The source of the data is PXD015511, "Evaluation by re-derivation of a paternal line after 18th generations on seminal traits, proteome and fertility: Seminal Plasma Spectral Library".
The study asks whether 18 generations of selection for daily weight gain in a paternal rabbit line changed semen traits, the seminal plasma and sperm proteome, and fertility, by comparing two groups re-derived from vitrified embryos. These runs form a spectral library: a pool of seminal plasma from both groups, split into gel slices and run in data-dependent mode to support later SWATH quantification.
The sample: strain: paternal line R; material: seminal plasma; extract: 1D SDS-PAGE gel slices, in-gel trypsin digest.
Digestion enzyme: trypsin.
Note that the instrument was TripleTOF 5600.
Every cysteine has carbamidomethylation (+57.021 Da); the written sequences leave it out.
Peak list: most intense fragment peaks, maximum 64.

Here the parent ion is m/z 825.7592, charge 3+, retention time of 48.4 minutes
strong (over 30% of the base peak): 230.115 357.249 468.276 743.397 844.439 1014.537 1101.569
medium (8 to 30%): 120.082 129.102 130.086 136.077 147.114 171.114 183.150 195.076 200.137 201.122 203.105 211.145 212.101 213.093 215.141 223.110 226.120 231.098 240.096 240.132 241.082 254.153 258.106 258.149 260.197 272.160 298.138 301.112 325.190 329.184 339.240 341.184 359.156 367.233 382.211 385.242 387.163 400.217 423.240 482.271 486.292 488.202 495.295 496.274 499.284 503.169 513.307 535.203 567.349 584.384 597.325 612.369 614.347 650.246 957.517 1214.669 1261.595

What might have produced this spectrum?
LGITQVFSDNADLSGITEQEPLK [very strong, 98%]

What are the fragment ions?
120.082 [Imm-F] | 129.102 [y1-H2O] | 130.086 [y1-NH3] | 147.114 [y1] | 171.114 [b2] | 183.150 [internal PL-CO] | 201.122 [internal LS] | 211.145 [internal PL] | 212.101 [internal TQ-H2O] | 230.115 [internal TQ] | 231.098 [internal TE] | 240.096 [internal EQ-H2O] | 258.106 [internal EQ] | 260.197 [y2] | 272.160 [internal GIT] | 301.112 [internal DNA] | 329.184 [internal TQV] | 339.240 [y3-H2O] | 357.249 [y3] | 359.156 [internal TEQ] | 367.233 [b4-H2O] | 385.242 [b4] | 400.217 [internal GITQ] | 468.276 [y4-H2O] | 486.292 [y4] | 495.295 [b5-H2O] | 496.274 [b5-NH3] | 513.307 [b5] | 597.325 [y5-NH3] | 612.369 [b6] | 614.347 [y5] | 743.397 [y6] | 844.439 [y7] | 957.517 [y8] | 1014.537 [y9] | 1101.569 [y10] | 1214.669 [y11] | 1261.595 [b12]

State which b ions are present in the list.
b2, b4, b5, b6 and b12.

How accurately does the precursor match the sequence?
Error +0.7 ppm vs. calculated m/z 825.7586.